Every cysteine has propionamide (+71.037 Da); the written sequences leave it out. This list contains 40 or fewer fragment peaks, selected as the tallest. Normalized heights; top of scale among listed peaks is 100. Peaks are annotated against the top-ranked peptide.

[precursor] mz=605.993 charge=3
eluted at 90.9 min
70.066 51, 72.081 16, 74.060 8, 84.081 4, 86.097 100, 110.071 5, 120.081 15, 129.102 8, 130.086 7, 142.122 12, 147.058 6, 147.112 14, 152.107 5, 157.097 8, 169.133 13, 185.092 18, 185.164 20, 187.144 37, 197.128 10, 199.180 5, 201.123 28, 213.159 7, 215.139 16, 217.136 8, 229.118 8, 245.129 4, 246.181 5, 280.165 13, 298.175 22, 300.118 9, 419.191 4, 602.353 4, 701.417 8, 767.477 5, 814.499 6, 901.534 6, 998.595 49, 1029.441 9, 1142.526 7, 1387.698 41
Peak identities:
ion	m/z
y1 +K	147.112
y1++	74.060
y2 +V	246.181
y7	767.477
y12	1387.698
b2 +LT	215.139
y1-H2O	129.102
y1-NH3	130.086
b2-H2O	197.128
b3-H2O	298.175
a2	187.144
int(PS-CO)	157.097
int(PS)	185.092
int(LV-CO)	185.164
int(LV)	213.159
int(PSD)	300.118
imm P	70.066
imm V	72.081
imm K-NH3	84.081
imm L/I	86.097
imm H	110.071
imm F	120.081
Candidates:
1. LTTLPSDFCGLTHLVK | 0.90
Modifications: only the fixed ones
Calculated monoisotopic mass: 1814.9601 Da
Bonds covered: 5 of 15
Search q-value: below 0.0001
Source protein: Leucine-rich repeat-containing protein 59 (LRRC59, Q96AG4)
Species: Homo sapiens
Precursor neutral mass: 1814.957 Da
Residues whose order the peaks leave open: L1-T2, T3-L4, P5-C9, G10-L14

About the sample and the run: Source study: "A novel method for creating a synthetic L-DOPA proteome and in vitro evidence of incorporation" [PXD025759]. The sample analysed here came from Homo sapiens. Experimental condition: strain: SH-SY5Y; material: cell lysate tryptic digest (pooled, untreated cells); treatment: none (unconverted control digest); dose: none. For digestion, trypsin was used. Analysis was carried out on Q Exactive.